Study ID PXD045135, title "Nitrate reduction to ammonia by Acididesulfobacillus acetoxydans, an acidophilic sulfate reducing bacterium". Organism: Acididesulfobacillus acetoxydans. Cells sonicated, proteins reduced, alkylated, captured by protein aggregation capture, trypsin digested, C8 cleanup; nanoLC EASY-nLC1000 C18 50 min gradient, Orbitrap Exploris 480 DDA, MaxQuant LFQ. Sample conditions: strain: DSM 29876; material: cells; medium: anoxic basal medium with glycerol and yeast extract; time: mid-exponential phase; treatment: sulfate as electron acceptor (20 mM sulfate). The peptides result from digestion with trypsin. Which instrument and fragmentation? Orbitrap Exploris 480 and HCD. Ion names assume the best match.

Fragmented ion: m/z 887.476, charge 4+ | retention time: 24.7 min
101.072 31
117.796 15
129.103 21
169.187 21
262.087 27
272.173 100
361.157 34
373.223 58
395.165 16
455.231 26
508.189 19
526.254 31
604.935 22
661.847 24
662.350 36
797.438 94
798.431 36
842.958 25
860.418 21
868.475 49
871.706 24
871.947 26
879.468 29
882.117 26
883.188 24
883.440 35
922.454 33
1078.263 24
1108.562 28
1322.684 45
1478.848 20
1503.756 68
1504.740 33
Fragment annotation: 797.438 -> y7; 373.223 -> y3; 868.475 -> y8; 1322.684 -> y12; 662.350 -> y12²⁺ isotope; 361.157 -> b3; 101.072 -> imm Q; 262.087 -> b2; 455.231 -> QPTQ internal; 661.847 -> y12²⁺; 508.189 -> b4
Suggested sequence: NM(ox)VM(ox)ILAAVKPQVQQVSQVQPTQQAPQAQPTR, tentative
Neutral mass: 3545.875 Da